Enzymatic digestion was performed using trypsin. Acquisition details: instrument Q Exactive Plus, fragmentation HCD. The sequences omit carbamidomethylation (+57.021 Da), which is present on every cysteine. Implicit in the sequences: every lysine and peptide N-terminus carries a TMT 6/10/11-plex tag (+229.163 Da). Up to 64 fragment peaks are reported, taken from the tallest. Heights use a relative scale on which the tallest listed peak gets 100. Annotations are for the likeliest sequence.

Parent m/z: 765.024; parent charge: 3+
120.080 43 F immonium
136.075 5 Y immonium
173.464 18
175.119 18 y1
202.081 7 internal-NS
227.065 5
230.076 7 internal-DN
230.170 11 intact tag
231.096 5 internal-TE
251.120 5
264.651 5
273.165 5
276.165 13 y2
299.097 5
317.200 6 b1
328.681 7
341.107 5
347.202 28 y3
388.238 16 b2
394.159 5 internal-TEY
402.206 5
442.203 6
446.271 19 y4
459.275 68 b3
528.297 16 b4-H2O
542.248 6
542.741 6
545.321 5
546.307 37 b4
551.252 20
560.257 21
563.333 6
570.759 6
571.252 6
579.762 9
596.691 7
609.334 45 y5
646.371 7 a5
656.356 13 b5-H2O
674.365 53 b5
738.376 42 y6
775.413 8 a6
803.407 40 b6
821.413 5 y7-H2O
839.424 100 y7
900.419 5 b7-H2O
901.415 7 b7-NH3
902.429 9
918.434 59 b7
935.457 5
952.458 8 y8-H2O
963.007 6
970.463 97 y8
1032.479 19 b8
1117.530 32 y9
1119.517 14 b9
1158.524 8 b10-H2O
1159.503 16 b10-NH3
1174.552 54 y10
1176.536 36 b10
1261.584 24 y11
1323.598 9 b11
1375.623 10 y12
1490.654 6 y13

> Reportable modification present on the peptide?
No, nothing to report.

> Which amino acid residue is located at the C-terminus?
R, arginine.

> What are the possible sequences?
* SAASQEDNSGFMTEYVATR - high